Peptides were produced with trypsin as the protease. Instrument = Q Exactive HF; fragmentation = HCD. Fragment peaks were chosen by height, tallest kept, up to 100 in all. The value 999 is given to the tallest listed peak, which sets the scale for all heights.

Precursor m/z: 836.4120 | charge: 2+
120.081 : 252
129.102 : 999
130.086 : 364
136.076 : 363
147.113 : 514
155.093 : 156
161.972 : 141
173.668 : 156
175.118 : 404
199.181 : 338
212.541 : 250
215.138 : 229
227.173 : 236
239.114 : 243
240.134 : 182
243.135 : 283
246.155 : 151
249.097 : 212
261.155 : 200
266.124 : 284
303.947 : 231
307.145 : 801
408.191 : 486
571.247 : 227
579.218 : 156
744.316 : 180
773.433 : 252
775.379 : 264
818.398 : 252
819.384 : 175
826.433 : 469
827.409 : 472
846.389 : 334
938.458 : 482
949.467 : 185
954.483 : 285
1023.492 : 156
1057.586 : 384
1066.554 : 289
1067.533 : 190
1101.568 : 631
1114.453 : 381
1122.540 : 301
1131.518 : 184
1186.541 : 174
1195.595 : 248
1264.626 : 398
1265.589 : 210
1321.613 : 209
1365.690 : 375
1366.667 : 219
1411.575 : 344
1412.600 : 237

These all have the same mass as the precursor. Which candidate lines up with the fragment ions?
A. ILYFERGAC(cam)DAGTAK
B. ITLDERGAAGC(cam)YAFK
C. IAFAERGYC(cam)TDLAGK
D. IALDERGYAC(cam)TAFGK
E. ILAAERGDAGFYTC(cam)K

ILAAERGDAGFYTC(cam)K, candidate E.

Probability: 99%
Matched peaks: 129.10 [y1-H2O+], 307.15 [y2+], 1101.57 [b11+], 147.11 [y1+], 408.19 [y3+], 827.41 [p-H2O++], 826.43 [b8+], 1264.63 [b12+], 1365.69 [b13+], 130.09 [y1-NH3+], 136.08 [Y immonium], 199.18 [a2+], 846.39 [y7+], 954.48 [b10+], 120.08 [F immonium], 227.17 [b2+], 571.25 [y4+]